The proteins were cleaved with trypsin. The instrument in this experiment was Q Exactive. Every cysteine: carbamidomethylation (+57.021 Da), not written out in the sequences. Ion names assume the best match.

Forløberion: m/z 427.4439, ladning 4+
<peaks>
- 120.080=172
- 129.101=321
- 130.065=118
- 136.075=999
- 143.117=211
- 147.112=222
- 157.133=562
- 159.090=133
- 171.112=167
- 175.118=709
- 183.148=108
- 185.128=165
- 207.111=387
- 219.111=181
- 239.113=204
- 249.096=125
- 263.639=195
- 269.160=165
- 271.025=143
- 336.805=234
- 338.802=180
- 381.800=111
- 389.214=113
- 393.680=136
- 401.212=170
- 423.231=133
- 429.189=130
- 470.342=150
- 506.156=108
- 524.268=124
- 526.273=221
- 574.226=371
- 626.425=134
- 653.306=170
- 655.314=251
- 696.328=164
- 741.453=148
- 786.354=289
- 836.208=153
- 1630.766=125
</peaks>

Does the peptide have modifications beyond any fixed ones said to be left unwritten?
Modifications to report: none.

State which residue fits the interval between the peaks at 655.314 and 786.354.
Spacing 131.040 -> methionine (M), residue mass 131.040.

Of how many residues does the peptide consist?
The peptide has 14 residues.

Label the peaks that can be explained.
175.118	y1
389.214	y3
526.273	y4
263.639	y4 2+
655.314	y5
219.111	y5 3+
786.354	y6
393.680	y6 2+
653.306	y11 2+
239.113	b2
574.226	b5
143.117	internal GL-CO
157.133	internal LA-CO
171.112	internal GL
185.128	internal LA
136.075	imm(Y)

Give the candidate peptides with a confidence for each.
HTYDGLAYMEHVDR
Estimated probability: 99%
Other possibilities: none found

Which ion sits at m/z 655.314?
The peak at m/z 655.314 comes from y5, that is, the last 5 residues (EHVDR), charge 1+.

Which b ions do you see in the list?
b2 and b5.